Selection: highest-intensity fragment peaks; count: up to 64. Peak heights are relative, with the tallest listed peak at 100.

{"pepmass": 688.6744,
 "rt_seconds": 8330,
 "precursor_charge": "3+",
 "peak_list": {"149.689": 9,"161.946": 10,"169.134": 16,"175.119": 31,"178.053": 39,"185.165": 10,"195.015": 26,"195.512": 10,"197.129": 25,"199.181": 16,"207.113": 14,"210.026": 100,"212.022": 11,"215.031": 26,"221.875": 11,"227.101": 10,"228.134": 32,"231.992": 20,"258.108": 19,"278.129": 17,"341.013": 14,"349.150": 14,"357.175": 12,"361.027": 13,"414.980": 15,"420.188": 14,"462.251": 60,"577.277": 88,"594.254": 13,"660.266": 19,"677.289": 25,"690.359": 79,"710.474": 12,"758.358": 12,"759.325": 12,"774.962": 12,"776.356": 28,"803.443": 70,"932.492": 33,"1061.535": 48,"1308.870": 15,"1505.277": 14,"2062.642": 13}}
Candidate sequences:
- FSNAEGAVVQEELLDALCR (confidence 99%)
Formula: C88H142N24O31S
Mass error: +1.0 ppm
Matched intensity: 57%
Cleavages seen: 12 of 18
Species: Leishmania tarentolae
Measured neutral mass: 2063.001 Da
Peak annotations:
- y1, 175.119
- y2, 278.129
- y4, 462.251
- y5, 577.277
- y6, 690.359
- y7, 803.443
- y8, 932.492
- y9, 1061.535
- b3, 349.150
- b4, 420.188
- b7, 677.289
- b8, 776.356
- b7-NH3, 660.266
- b8-NH3, 759.325
- a2, 207.113
- int. VQ, 228.134
- int. QE, 258.108
- int. VQE, 357.175

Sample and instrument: The study's record names Leishmania tarentolae and Trypanosoma cruzi cruzi. Enzyme: trypsin. Data were collected with HCD fragmentation on Q Exactive.